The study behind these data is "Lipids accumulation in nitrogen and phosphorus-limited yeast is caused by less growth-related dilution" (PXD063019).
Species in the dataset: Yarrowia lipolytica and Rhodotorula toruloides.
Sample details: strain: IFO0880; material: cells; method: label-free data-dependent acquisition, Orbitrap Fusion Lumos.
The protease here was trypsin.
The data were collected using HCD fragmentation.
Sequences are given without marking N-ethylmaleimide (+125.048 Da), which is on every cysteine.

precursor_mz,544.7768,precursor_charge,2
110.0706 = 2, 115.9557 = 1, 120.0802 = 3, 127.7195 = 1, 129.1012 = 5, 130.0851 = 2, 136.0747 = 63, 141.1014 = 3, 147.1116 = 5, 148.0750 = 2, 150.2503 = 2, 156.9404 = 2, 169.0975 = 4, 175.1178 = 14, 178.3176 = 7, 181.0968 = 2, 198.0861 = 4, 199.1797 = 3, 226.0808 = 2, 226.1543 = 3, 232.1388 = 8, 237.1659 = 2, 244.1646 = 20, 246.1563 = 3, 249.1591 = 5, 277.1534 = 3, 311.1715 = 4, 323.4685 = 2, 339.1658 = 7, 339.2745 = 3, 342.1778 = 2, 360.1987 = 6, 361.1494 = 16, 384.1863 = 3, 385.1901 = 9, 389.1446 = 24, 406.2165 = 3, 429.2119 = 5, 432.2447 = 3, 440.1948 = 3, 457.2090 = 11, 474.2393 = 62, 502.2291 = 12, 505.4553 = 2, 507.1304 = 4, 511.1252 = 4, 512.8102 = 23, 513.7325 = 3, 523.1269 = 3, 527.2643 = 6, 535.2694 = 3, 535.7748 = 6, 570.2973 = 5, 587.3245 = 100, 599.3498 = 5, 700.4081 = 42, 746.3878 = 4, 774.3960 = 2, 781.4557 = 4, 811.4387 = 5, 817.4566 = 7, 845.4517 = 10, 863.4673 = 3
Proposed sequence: D(-h2o)GAYLLNNAR (85%)
Modified residues: dehydration on D1
Molecular formula: C47H73N15O15
Theoretical neutral mass: 1087.5411 Da
Precursor error: -1.8 ppm
Explained intensity: 66%
Cleavages seen: 7 of 9
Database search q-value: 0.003
Neutral mass: 1087.539 Da
What each peak is: y5 (587.3245), imm(Y) (136.0747), y4 (474.2393), y6 (700.4081), b4 (389.1446), a4 (361.1494), y1 (175.1178), b5 (502.2291), y4-NH3 (457.2090), y3 (360.1987), prec-H2O++ (535.7748), y5-NH3 (570.2973), internal YL-CO (249.1591), a3 (198.0861), y7 (863.4673), y2 (246.1563), y7++ (432.2447), internal YL (277.1534), b3 (226.0808), internal LNN (342.1778)